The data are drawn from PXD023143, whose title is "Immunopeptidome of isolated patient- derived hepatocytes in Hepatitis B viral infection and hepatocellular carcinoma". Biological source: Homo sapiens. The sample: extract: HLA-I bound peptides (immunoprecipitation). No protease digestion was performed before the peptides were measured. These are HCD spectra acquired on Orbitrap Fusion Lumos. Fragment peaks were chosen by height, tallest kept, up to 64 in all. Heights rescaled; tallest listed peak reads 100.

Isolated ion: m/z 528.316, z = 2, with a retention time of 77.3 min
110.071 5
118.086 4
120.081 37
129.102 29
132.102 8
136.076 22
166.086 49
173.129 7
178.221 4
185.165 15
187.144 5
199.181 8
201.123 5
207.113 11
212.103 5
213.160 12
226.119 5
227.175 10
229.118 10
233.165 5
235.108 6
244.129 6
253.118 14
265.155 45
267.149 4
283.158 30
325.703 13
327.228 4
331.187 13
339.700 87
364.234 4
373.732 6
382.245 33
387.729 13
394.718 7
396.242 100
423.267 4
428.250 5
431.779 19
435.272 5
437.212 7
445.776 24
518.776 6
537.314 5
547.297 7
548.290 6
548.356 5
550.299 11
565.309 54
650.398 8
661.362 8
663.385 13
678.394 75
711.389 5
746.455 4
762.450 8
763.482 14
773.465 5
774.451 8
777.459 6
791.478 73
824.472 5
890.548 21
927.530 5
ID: KDALHLLVF
Confidence: confident
Modified residues: none
Elemental formula: C51H82N12O12
Calculated monoisotopic mass: 1054.6175 Da
Share of listed intensity explained: 72%
From protein: Integrin beta-5 (ITGB5, P18084)
Neutral mass: 1054.617 Da
Residues whose order the peaks leave open: A3-L4
Peak identities:
* 166.09 = y1
* 265.16 = y2
* 927.53 = y8
* 244.13 = b2
* 428.25 = b4
* 565.31 = b5
* 283.16 = b5++
* 678.39 = b6
* 339.70 = b6++
* 791.48 = b7
* 396.24 = b7++
* 890.55 = b8
* 445.78 = b8++
* 226.12 = b2-H2O
* 547.30 = b5-H2O
* 661.36 = b6-NH3
* 331.19 = b6-NH3++
* 773.47 = b7-H2O
* 774.45 = b7-NH3
* 387.73 = b7-NH3++
* 537.31 = a5
* 650.40 = a6
* 763.48 = a7
* 185.17 = internal-LV-CO
* 199.18 = internal-LL-CO
* 213.16 = internal-LV
* 227.18 = internal-LL
* 364.23 = internal-LHL
* 435.27 = internal-ALHL
* 437.21 = internal-DALH
* 110.07 = H immonium
* 120.08 = F immonium